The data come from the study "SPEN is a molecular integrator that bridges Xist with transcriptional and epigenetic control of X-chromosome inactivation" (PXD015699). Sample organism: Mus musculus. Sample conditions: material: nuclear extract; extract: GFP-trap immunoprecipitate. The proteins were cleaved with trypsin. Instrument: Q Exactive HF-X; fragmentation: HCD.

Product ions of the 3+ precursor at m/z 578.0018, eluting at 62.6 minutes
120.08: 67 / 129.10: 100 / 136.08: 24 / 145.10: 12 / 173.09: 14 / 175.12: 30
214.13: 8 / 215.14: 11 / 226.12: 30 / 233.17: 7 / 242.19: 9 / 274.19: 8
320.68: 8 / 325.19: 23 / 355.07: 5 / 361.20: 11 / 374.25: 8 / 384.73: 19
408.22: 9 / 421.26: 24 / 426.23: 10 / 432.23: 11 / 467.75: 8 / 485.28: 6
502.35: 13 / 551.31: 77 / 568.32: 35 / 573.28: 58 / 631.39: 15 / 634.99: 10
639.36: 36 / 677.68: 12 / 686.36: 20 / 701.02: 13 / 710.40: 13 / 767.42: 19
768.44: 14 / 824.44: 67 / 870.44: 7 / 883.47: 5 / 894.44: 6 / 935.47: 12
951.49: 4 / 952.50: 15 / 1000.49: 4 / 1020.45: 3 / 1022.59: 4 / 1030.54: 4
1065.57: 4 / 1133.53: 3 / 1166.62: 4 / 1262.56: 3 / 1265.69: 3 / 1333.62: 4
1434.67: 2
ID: IKPQVTLQGGAAFFVR
Probability: 0.99
Also possible: none found
Explained intensity: 40% | Cleavages seen: 13 of 15 | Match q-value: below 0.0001 | Source protein: N-acetyltransferase ESCO2 (Esco2, Q8CIB9) | Species: Mus musculus | Measured neutral mass: 1730.984 Da | Order not fixed by the main ion series: I1-K2, P3-Q4
Identified fragments: 120.08 -> immonium F; 175.12 -> y1; 242.19 -> b2; 274.19 -> y2; 325.19 -> int PQV; 421.26 -> y3; 426.23 -> int PQVT; 568.32 -> y4; 639.36 -> y5; 710.40 -> y6; 767.42 -> y7; 824.44 -> y8; 935.47 -> y9-NH3; 952.50 -> y9; 1022.59 -> b10; 1065.57 -> y10; 1166.62 -> y11; 1265.69 -> y12